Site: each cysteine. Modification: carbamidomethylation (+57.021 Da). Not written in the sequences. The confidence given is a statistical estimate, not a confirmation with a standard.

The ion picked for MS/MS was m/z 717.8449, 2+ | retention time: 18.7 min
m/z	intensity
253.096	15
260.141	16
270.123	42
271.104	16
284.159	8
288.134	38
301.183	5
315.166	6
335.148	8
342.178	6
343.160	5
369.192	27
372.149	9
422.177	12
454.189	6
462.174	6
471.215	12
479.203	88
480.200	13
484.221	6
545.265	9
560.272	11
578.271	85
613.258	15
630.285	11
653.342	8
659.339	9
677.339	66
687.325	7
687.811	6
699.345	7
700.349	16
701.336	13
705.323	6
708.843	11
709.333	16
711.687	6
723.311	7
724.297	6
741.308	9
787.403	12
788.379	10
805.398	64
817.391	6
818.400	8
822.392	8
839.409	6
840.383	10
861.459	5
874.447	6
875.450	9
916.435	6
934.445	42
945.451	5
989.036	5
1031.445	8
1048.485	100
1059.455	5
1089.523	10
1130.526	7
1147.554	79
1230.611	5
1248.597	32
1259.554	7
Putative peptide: WTVNEQVVGSCR, 99%
Modifications: only the fixed ones; Elemental formula: C60H95N19O20S; Mass error: +2.2 ppm; Explained intensity: 73%; Bond coverage: 10 of 11; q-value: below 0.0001; Protein: Multifunctional 2',3'-cyclic-nucleotide 2'-phosphodiesterase/5'-nucleotidase/3'-nucleotidase (BHS09_12810, A0AAE6KS46); Residues: 680-691; Neutral mass: 1433.675 Da; Order not fixed by the main ion series: C11-R12
Assigned peaks:
260.141 → a2
270.123 → b2-H2O
288.134 → b2
315.166 → internal-TVN
335.148 → y2
343.160 → internal-VNE
369.192 → b3-H2O
372.149 → internal-NEQ
422.177 → y3
462.174 → y4-NH3
479.203 → y4
484.221 → b4-NH3
578.271 → y5
613.258 → b5-NH3
630.285 → b5
677.339 → y6
708.843 → p-H2O++
709.333 → p-NH3++
788.379 → y7-NH3
805.398 → y7
839.409 → b7-H2O
840.383 → b7-NH3
916.435 → y8-H2O
934.445 → y8
1048.485 → y9
1130.526 → y10-NH3
1147.554 → y10
1248.597 → y11

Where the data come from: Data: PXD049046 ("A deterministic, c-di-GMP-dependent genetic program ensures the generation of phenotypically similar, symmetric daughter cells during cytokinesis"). The sample comes from Myxococcus xanthus. Sample details: material: cells; treatment: biotin 100 µM and cephalexin 35 µg/ml; time: 4 h; medium: 1% CTT liquid medium; extract: streptavidin enrichment of biotinylated proteins, on-bead tryptic digest. Cleavage enzyme: trypsin. The mass spectrometer used was Orbitrap Exploris 480, with HCD as the fragmentation method.